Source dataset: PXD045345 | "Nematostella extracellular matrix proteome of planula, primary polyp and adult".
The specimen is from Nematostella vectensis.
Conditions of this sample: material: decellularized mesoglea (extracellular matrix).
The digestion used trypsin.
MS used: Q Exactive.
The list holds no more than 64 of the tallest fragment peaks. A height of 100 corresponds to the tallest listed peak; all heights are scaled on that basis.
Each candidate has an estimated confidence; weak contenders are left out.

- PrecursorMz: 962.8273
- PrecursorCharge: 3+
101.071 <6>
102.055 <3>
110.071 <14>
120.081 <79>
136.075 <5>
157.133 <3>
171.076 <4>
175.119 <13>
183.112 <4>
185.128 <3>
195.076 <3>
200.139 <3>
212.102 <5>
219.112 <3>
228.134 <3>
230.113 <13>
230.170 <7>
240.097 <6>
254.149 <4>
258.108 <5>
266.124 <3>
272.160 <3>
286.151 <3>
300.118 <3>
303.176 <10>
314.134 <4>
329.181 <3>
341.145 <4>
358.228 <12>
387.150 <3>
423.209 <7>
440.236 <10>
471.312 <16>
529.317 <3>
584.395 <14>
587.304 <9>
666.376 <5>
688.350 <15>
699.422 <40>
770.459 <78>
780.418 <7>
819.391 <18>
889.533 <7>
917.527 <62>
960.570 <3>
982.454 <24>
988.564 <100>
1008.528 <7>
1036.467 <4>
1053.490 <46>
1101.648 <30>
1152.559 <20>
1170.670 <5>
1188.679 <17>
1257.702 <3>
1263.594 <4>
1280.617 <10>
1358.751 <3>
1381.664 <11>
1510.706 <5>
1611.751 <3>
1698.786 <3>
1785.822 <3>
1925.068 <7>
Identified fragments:
mz,ion
175.119,y1
303.176,y2
440.236,y3
587.304,y4
688.350,y5
819.391,y6
982.454,y7
1053.490,y8
1152.559,y9
1280.617,y10
1381.664,y11
1510.706,y12
1611.751,y13
1698.786,y14
1785.822,y15
358.228,b1
471.312,b2
584.395,b3
699.422,b4
770.459,b5
917.527,b6
988.564,b7
1101.648,b8
1188.679,b9
286.151,y2-17
423.209,y3-17
1036.467,y8-17
1263.594,y10-17
1170.670,b9-18
1257.702,b10-18
1358.751,b11-18
889.533,a6
960.570,a7
157.133,internal AI-28
185.128,internal AI
200.139,internal QV-28
212.102,internal TQ-18
219.112,internal AF
228.134,internal QV
230.113,internal TQ
254.149,internal AIS-18
266.124,internal HQ
272.160,internal AIS
329.181,internal TQV
101.071,immonium Q
102.055,immonium E
110.071,immonium H
120.081,immonium F
136.075,immonium Y
230.170,cleaved tag
Peptide: (tmt)-QIIDAFAISSTETQVAYMTFHQR 95%
Source protein: Collagen alpha-3(VI) chain (NEMVEDRAFT_v1g213152, A7SJB7) | Protein positions: 1355-1377 | Taxon: Nematostella vectensis | Measured neutral mass: 2885.460 Da | Residues whose order the peaks leave open: none